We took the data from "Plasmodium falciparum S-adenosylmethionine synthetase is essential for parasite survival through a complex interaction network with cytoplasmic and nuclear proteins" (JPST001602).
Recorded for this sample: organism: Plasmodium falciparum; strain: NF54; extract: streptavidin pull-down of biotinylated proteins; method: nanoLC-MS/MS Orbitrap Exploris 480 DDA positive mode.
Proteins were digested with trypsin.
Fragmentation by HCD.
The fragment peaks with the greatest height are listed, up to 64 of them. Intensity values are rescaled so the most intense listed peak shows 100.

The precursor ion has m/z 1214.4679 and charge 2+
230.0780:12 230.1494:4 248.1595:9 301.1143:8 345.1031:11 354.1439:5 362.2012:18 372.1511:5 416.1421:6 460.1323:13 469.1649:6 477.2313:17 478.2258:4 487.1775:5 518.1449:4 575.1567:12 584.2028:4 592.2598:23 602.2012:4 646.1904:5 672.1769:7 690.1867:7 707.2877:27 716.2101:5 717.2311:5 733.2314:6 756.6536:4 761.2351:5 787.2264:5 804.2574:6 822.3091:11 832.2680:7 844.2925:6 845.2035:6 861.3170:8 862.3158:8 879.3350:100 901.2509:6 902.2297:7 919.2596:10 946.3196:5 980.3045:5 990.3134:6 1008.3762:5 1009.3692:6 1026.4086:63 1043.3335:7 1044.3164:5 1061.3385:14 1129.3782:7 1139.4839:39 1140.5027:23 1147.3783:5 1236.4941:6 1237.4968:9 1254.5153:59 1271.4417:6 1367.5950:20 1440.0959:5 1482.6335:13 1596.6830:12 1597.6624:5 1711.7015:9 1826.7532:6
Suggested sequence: AAGGDDDDDNDIDLFGDDDDNTK, 99%
Explained intensity: 78% | Backbone bonds with an ion: 17 of 22 | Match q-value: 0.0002 | Precursor neutral mass: 2426.921 Da
Marked peaks: 879.34 -> y8; 1026.41 -> y9; 1254.52 -> y11; 1139.48 -> y10; 707.29 -> y6; 592.26 -> y5; 1367.60 -> y12; 362.20 -> y3; 477.23 -> y4; 1061.34 -> b11; 460.13 -> DDDN internal; 1482.63 -> y13; 230.08 -> DN internal; 1596.68 -> y14; 822.31 -> y7; 345.10 -> DDN internal; 248.16 -> y2; 1237.50 -> y11-NH3; 1711.70 -> y15; 862.32 -> y8-NH3; 861.32 -> y8-H2O; 301.11 -> AGGD internal; 1043.33 -> b11-H2O; 832.27 -> b9; 469.16 -> b6-H2O; 1826.75 -> y16; 1236.49 -> y11-H2O; 1271.44 -> b13-H2O; 1009.37 -> y9-NH3; 717.23 -> b8; 1008.38 -> y9-H2O; 354.14 -> b5-H2O; 487.18 -> b6; 946.32 -> b10; 1044.32 -> b11-NH3; 372.15 -> b5; 602.20 -> b7; 584.20 -> b7-H2O; 230.15 -> y2-H2O